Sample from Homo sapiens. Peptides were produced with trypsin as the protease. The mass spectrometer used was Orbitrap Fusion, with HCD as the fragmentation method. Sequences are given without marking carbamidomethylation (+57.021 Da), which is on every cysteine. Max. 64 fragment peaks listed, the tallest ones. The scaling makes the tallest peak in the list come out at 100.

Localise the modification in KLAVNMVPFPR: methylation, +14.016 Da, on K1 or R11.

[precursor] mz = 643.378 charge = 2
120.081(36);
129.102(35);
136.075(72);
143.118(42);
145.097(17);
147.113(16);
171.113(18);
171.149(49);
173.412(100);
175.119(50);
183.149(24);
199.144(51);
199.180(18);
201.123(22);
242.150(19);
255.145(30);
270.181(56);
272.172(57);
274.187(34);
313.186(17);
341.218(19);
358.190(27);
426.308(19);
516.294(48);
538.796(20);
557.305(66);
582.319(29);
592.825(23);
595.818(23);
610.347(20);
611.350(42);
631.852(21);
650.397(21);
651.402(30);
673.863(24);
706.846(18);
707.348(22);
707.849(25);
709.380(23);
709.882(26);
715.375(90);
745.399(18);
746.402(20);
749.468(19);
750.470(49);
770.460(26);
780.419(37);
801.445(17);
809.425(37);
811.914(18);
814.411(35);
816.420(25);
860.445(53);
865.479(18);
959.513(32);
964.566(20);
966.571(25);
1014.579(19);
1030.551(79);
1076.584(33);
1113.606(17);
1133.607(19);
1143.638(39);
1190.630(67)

Site assignment: K1 (K[+14.0157]LAVNMVPFPR). Agreement with y2 at 272.172, y7 at 860.445 and y9 at 1030.551 is found for K1 but not for R11.

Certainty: 0.90
Fragment matches:
175.119	y1
272.172	y2
516.294	y4
746.402	y6
860.445	y7
959.513	y8
1030.551	y9
1143.638	y10
426.308	b4
770.460	b7
1014.579	b9
255.145	y2-NH3
120.081	Imm-F